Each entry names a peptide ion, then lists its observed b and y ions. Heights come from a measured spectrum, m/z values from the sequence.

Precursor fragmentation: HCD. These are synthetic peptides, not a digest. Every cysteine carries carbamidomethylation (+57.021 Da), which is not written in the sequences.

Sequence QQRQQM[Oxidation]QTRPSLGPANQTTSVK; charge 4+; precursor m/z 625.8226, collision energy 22
1002.521=28 [y10],
945.500=51 [y9],
919.458=81 [b16^2+],
916.470=36 [y17^2+],
862.436=270 [b15^2+],
848.447=148 [y8],
842.952=52 [y16^2+],
791.408=38 [y21^3+],
778.392=1000 [b13^2+],
777.410=446 [y7],
749.881=180 [b12^2+],
748.722=114 [y20^3+],
689.676=50 [b18^3+],
663.367=229 [y6],
655.994=151 [b17^3+],
613.308=345 [b16^3+],
611.316=31 [y17^3+],
601.296=38 [b9^2+],
575.293=310 [b15^3+],
551.614=27 [b14^3+],
535.309=389 [y5],
519.263=146 [b13^3+],
501.764=183 [y10^2+],
500.256=51 [b12^3+],
473.254=501 [y9^2+],
472.722=24 [b7^2+],
434.261=100 [y4],
408.693=46 [b6^2+],
389.209=236 [y7^2+],
335.175=46 [b5^2+],
333.213=25 [y3],
332.187=37 [y6^2+],
257.124=27 [b2],
246.181=20 [y2],
147.113=70 [y1]

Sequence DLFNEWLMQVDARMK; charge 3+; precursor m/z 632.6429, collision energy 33
1406.692=35 [y11],
1277.649=183 [y10],
1091.570=527 [y9],
978.486=1000 [y8],
847.445=664 [y7],
834.405=812 [y13^2+],
809.888=30 [b13^2+],
760.871=555 [y12^2+],
719.387=491 [y6],
703.850=304 [y11^2+],
639.328=433 [y10^2+],
620.318=453 [y5],
619.272=60 [b5],
546.289=238 [y9^2+],
505.292=514 [y4],
489.747=204 [y8^2+],
434.254=77 [y3],
424.226=42 [y7^2+],
376.187=38 [b3],
278.153=71 [y2],
253.149=32 [y4^2+],
229.118=651 [b2],
147.113=105 [y1]

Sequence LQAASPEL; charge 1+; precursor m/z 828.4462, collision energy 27
697.352=59 [b7],
587.304=82 [y6],
568.309=18 [b6],
516.266=33 [y5],
471.256=295 [b5],
445.229=427 [y4],
384.224=107 [b4],
358.197=1000 [y3],
313.187=250 [b3],
261.145=33 [y2],
242.150=268 [b2]

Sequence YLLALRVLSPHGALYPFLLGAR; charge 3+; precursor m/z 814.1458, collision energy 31
1177.673=365 [y11],
1120.651=92 [y10],
1082.641=124 [y20^2+],
1049.614=273 [y9],
1029.646=419 [b9],
1026.099=80 [y19^2+],
942.614=108 [b8],
936.530=438 [y8],
834.485=295 [b15^2+],
773.467=1000 [y7],
752.954=488 [b14^2+],
706.396=130 [y13^2+],
696.411=767 [b13^2+],
660.893=410 [b12^2+],
657.870=84 [y12^2+],
632.382=229 [b11^2+],
387.237=47 [y7^2+],
277.155=133 [b2],
175.119=95 [y1]

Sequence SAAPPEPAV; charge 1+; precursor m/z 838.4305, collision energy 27
751.398=1 [y8],
721.352=23 [b8],
680.361=91 [y7],
650.314=7 [b7],
609.324=1000 [y6],
553.262=157 [b6],
512.271=34 [y5],
424.219=11 [b5],
415.219=2 [y4],
327.166=33 [b4],
286.176=60 [y3],
230.114=13 [b3],
189.123=4 [y2],
159.076=2 [b2]

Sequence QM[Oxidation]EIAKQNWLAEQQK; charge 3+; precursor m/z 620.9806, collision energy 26
1144.575=22 [y9],
1016.516=84 [y8],
959.461=9 [b8],
902.473=130 [y7],
866.938=54 [y14^2+],
857.914=22 [b14^2+],
793.420=301 [y13^2+],
728.899=111 [y12^2+],
716.394=568 [y6],
672.357=280 [y11^2+],
665.335=8 [b11^2+],
636.838=104 [y10^2+],
629.816=11 [b10^2+],
603.310=1000 [y5],
589.265=42 [b5],
573.274=37 [b9^2+],
572.791=21 [y9^2+],
532.273=163 [y4],
518.228=25 [b4],
480.234=9 [b8^2+],
451.740=24 [y7^2+],
405.144=21 [b3],
403.230=69 [y3],
358.701=40 [y6^2+],
302.158=17 [y5^2+],
276.101=73 [b2],
275.171=38 [y2],
147.113=61 [y1]

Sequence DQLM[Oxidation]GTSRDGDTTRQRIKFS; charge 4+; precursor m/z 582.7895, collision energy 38
741.703=78 [b19^3+],
738.375=110 [y19^3+],
712.368=166 [y12^2+],
695.688=711 [y18^3+],
657.994=681 [y17^3+],
654.855=355 [y11^2+],
626.344=71 [y10^2+],
608.982=808 [y16^3+],
589.975=144 [y15^3+],
568.830=1000 [y9^2+],
556.292=185 [y14^3+],
357.177=107 [b3],
253.118=90 [y2],
244.093=826 [b2],
106.050=337 [y1]

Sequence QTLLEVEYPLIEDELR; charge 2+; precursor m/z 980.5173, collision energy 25
1730.921=72 [y14],
1617.837=191 [y13],
1504.753=404 [y12],
1375.710=515 [y11],
1299.719=18 [b11],
1276.642=678 [y10],
1186.635=8 [b10],
1147.599=577 [y9],
984.536=1000 [y8],
976.499=122 [b8],
887.483=30 [y7],
865.964=28 [y14^2+],
813.435=154 [b7],
809.422=15 [y13^2+],
774.399=47 [y6],
752.880=5 [y12^2+],
684.393=138 [b6],
661.315=141 [y5],
585.324=206 [b5],
532.273=44 [y4],
492.772=6 [y8^2+],
456.282=154 [b4],
417.246=33 [y3],
343.198=174 [b3],
288.203=23 [y2],
230.114=154 [b2],
175.119=23 [y1]

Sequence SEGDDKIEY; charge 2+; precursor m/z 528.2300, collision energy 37
968.421=16 [y8],
874.379=86 [b8],
839.378=247 [y7],
782.357=37 [y6],
745.336=159 [b7],
667.330=135 [y5],
632.252=91 [b6],
552.303=89 [y4],
504.157=127 [b5],
424.208=18 [y3],
389.130=65 [b4],
373.172=29 [b7^2+],
311.124=35 [y2],
274.103=78 [b3],
217.082=1000 [b2],
182.081=935 [y1]

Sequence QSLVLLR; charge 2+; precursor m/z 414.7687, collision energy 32
700.472=206 [y6],
654.419=3 [b6],
613.440=462 [y5],
500.355=701 [y4],
428.250=3 [b4],
401.287=1000 [y3],
329.182=27 [b3],
307.223=2 [y5^2+],
288.203=284 [y2],
250.681=10 [y4^2+],
216.098=52 [b2],
175.119=383 [y1]

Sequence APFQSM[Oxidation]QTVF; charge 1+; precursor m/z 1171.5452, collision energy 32
1100.508=56 [y9],
1006.466=108 [b9],
907.398=252 [b8],
806.350=309 [b7],
678.292=328 [b6],
531.256=511 [b5],
494.261=55 [y4],
444.224=1000 [b4],
316.166=416 [b3],
265.155=31 [y2],
169.097=408 [b2],
166.086=41 [y1]

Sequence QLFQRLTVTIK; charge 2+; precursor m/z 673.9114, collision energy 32
1105.673=143 [y9],
1087.626=176 [b9],
986.578=98 [b8],
958.604=108 [y8],
673.378=1000 [b5],
544.317=32 [b9^2+],
444.259=47 [b7^2+],
361.245=118 [y3],
260.197=327 [y2],
242.150=45 [b2],
147.113=583 [y1]

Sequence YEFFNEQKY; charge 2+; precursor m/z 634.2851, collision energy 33
1104.500=83 [y8],
1086.489=42 [b8],
975.457=517 [y7],
830.336=30 [b6],
828.389=281 [y6],
681.320=306 [y5],
567.277=87 [y4],
440.182=119 [b3],
438.235=112 [y3],
310.176=324 [y2],
293.113=1000 [b2],
182.081=80 [y1]